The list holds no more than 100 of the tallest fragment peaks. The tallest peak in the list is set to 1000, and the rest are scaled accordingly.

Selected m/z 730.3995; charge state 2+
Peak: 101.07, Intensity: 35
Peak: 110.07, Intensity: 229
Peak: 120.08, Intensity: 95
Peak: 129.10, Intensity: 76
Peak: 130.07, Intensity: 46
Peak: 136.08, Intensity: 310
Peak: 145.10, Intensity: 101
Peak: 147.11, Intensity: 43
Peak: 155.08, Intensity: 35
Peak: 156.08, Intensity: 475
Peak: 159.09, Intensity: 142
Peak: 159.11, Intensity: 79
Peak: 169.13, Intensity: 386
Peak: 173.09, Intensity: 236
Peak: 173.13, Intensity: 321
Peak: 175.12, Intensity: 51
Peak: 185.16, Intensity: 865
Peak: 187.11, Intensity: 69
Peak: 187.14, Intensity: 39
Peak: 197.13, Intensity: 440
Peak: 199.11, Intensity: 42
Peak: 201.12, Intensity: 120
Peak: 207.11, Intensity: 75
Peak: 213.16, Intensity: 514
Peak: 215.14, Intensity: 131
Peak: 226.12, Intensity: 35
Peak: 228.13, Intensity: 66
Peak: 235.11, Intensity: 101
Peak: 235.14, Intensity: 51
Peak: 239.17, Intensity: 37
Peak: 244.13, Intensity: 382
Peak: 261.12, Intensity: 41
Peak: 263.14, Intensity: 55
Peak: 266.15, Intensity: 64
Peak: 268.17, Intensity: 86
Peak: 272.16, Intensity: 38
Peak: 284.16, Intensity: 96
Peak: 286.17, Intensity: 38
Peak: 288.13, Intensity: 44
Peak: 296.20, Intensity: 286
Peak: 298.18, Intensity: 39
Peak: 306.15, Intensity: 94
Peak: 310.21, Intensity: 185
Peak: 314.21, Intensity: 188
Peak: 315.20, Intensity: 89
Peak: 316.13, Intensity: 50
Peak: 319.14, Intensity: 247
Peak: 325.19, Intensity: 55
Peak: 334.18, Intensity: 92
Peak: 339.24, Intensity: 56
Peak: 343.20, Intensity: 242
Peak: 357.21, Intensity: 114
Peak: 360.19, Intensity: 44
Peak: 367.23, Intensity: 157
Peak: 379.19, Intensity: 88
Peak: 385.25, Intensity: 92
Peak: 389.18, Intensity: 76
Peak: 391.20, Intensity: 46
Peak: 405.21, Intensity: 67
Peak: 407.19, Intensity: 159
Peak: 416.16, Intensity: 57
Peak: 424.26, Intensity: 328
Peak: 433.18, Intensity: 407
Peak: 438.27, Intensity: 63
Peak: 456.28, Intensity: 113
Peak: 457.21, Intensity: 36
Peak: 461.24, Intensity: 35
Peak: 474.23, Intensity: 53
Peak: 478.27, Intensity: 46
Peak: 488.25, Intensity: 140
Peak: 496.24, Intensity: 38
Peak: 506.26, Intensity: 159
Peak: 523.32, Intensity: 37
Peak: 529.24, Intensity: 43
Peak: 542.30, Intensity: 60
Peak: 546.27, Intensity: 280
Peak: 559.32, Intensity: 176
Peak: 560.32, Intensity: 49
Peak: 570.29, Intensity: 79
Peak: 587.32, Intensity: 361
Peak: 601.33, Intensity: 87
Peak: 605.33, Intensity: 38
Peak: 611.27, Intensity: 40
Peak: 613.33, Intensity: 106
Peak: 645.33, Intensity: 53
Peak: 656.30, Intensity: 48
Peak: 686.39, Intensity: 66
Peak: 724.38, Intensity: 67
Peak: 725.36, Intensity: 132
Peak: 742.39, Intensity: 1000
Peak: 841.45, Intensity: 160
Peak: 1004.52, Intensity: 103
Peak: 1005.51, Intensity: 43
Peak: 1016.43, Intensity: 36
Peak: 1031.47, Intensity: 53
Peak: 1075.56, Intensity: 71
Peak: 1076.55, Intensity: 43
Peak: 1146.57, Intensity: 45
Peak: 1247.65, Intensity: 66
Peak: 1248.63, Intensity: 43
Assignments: y1 = 156.08, y2 = 319.14, y3 = 433.18, y4 = 546.27, y5 = 645.33, y6 = 742.39, y7 = 841.45, y8 = 1004.52, y9 = 1075.56, y11 = 1247.65, b2 = 213.16, b3 = 314.21, b4 = 385.25, b5 = 456.28, y3-NH3 = 416.16, y4-NH3 = 529.24, y6-NH3 = 725.36, b3-H2O = 296.20, b4-H2O = 367.23, b5-H2O = 438.27, b6-H2O = 601.33, a2 = 185.16, internal TA-CO = 145.10, internal TA-H2O = 155.08, internal VP-CO = 169.13, internal TA = 173.09, internal IT-CO = 187.14, internal VP = 197.13, internal AY-CO = 207.11, internal IT = 215.14, internal TAA-H2O = 226.12, internal IN = 228.13, internal AY = 235.11, internal YV-CO = 235.14, internal TAA = 244.13, internal YV = 263.14, internal ITA-H2O = 268.17, internal ITA = 286.17, internal AAY = 306.15, internal PVI = 310.21, internal AYV = 334.18, internal ITAA = 357.21, internal YVP = 360.19, internal INY = 391.20, internal AAYV = 405.21, internal PVIN = 424.26, internal PVINY = 587.32, immonium H = 110.07, immonium Y = 136.08
Best candidate: VITAAYVPVINYH
Certainty: 0.99
Modified residues: none
Theoretical neutral mass: 1458.7871 Da
Intensity explained: 71%
Cleavages seen: 11 of 12
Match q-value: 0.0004
From protein: Caper, isoform A (Caper, Q9VM49)
Location: 560-572
Organism: Drosophila melanogaster
Termini: one end was not made by the enzyme
Stretches of unproven order: V1-I2

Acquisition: The sample originates from Drosophila melanogaster. Peptides were generated by digestion with trypsin. Spectra were acquired by HCD fragmentation; the instrument was Q Exactive.